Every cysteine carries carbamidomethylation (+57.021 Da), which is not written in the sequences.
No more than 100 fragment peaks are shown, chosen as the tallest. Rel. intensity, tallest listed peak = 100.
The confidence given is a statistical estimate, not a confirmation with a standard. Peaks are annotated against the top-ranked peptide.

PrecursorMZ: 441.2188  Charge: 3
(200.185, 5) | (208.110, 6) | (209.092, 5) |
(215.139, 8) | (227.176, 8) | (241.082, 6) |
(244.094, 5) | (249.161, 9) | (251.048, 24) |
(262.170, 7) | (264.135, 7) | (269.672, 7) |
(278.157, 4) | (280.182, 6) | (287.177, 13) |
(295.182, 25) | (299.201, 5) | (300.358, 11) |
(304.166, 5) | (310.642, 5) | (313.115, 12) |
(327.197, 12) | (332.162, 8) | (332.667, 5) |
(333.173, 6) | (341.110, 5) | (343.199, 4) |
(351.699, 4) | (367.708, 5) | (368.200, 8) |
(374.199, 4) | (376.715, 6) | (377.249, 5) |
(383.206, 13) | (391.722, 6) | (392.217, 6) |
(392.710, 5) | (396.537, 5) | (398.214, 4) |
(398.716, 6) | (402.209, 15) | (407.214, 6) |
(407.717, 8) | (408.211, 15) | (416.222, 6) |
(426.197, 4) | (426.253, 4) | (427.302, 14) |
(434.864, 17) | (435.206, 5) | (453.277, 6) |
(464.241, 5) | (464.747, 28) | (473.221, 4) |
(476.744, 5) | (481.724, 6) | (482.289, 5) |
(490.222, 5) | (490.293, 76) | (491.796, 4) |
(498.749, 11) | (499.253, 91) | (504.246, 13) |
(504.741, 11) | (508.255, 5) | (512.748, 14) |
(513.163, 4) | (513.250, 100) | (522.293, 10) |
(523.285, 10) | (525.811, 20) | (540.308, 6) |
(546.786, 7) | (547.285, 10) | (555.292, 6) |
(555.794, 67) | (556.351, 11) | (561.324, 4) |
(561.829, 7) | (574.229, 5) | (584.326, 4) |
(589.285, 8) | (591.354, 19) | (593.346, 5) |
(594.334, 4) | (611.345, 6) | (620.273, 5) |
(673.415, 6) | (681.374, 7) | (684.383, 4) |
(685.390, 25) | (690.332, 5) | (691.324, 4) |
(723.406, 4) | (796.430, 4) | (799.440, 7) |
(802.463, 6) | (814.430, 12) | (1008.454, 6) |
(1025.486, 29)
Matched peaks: 295.18 -> y2 | 427.30 -> y3 | 556.35 -> y4 | 685.39 -> y5 | 343.20 -> y5(2+) | 814.43 -> y6 | 407.72 -> y6(2+) | 464.75 -> y7(2+) | 227.18 -> b2 | 278.16 -> y2-NH3 | 269.67 -> y4-H2O(2+) | 796.43 -> y6-H2O | 398.72 -> y6-H2O(2+) | 499.25 -> y8-H3PO4(2+) | 555.79 -> y9-H3PO4(2+)
Potential peptides: {"LLS[+79.9663]NEEEK[+4.0251]NR[+6.0201]": "near certain"}
Modifications: phosphorylation on S3, a SILAC label on K8 and a heavy SILAC label on R10
Theoretical neutral mass: 1320.6320 Da
Error: +1.9 ppm
Share of listed intensity explained: 28%
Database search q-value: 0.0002
Protein match: Cyclin-G-associated kinase (GAK, O14976)
Residues whose order the peaks leave open: N9-R10

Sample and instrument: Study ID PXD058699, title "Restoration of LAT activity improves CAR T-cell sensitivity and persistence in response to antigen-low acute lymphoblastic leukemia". Sample origin: Homo sapiens. Experimental condition: strain: Jurkat (CD22BBz CAR clone) co-incubated with NALM6; material: cells; time: 15 min co-incubation; extract: phosphopeptides (TiO2 and Fe-NTA enrichment); fraction: high pH fraction 6. The digestion used trypsin. Spectra were recorded on Q Exactive HF-X using HCD fragmentation.